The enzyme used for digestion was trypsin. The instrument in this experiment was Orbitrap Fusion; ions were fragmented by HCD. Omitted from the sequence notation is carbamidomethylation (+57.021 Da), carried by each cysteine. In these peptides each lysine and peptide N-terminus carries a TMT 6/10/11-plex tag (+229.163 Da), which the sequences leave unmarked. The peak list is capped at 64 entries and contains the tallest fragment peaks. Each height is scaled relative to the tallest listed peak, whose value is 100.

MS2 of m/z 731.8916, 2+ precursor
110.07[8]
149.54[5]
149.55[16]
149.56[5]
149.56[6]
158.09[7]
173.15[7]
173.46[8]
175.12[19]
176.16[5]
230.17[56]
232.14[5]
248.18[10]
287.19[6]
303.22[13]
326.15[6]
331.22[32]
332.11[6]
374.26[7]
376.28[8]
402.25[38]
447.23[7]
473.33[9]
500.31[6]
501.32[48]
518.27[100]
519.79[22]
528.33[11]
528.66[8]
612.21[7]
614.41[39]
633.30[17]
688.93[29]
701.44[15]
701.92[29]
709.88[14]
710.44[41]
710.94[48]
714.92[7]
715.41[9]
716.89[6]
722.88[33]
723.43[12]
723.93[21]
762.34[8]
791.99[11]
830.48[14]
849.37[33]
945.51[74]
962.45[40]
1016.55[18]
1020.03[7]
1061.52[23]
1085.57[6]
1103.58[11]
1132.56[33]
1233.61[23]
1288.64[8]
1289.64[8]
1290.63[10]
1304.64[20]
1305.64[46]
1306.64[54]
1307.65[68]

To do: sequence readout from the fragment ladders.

A precursor at m/z 731.8916 with charge 2+ means a neutral mass of 1461.769 Da.

The y-ion series, read from the C-terminus, with a start of 19.018 (water plus a proton):
y1 175.12: +156.10 = R
y2 232.14: +57.02 = G
y4 447.23: +215.09 = maybe N + T, or Q + S; order not shown
y5 518.27: +71.04 = A
y6 633.30: +115.03 = D
y7 762.34: +129.04 = E
y8 849.37: +87.03 = S
y9 962.45: +113.08 = L/I
y10 1061.52: +99.07 = V
y11 1132.56: +71.04 = A
Beyond the last y ion, up to the whole peptide (MH+): 330.22 = T with the terminal +229.16

Reading the b ions from the N-terminus, with a proton (1.007) as the start:
b1 331.22: +330.21 = T with the terminal +229.16
b2 402.25: +71.03 = A
b3 501.32: +99.07 = V
b4 614.41: +113.09 = L/I
b5 701.44: +87.03 = S
b6 830.48: +129.04 = E
b7 945.51: +115.03 = D
b8 1016.55: +71.04 = A
b9 1103.58: +87.03 = S
Spacing between the final b ion and MH+ minus water: 341.19 = a stretch that the mass alone does not identify

Between the cleavages of b 1103.58 and y 232.14, by the precursor mass: 128.06 = Q

The matching sequence is TAVLSEDASQGR, which has a calculated mass of 1461.763 Da. The mass differences alone cannot distinguish L from I.

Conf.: 99%
Labelled peaks:
mz,ion
158.09,y_1-NH3
175.12,y_1
230.17,cleaved tag
232.14,y_2
303.22,a_1
331.22,b_1
332.11,internal SED
374.26,a_2
402.25,b_2
447.23,y_4
473.33,a_3
501.32,b_3
518.27,y_5
614.41,b_4
633.30,y_6
701.44,b_5
722.88,prec-H2O^2
762.34,y_7
830.48,b_6
849.37,y_8
945.51,b_7
962.45,y_9
1016.55,b_8
1061.52,y_10
1085.57,b_9-H2O
1103.58,b_9
1132.56,y_11